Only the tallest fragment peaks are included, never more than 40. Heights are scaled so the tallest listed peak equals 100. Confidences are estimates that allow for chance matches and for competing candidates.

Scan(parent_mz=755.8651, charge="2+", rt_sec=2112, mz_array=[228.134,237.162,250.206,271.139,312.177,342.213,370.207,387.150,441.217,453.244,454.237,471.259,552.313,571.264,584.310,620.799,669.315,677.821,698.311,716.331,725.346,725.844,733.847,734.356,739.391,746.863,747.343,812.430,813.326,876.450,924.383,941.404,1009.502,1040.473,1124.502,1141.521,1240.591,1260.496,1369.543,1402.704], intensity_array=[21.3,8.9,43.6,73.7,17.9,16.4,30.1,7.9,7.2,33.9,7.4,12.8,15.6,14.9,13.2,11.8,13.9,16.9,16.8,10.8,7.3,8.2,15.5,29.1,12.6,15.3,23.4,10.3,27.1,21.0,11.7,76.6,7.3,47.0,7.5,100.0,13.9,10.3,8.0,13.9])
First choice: (+43.01)-LNVTVQDQEEHR (very strong, 99%)
Elemental formula: C61H99N21O24; Calculated mass: 1509.7172 Da; Share of listed intensity explained: 64%; Measured neutral mass: 1509.716 Da; Residues whose order the peaks leave open: Q6-E9, H11-R12
Interpreted peaks: y9 = 1141.521 | y7 = 941.404 | b2 = 271.139 | y8 = 1040.473 | b4-H2O = 453.244 | b3 = 370.207 | internal VQ = 228.134 | y2 = 312.177 | y11(2+) = 677.821 | a3 = 342.213 | b5-H2O = 552.313 | prec-H2O(2+) = 746.863 | y9(2+) = 571.264 | y10 = 1240.591 | b4 = 471.259 | y10(2+) = 620.799 | y7-NH3 = 924.383 | internal QEE = 387.150 | y9-NH3 = 1124.502 | y3 = 441.217

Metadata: Biological source: Homo sapiens. Recorded for this sample: strain: BT-474; material: cultured breast cancer cells; extract: full proteome, hydrophilic strong anion exchange fractionation; fraction: 13. Protein cleavage by trypsin. Fragmented using HCD.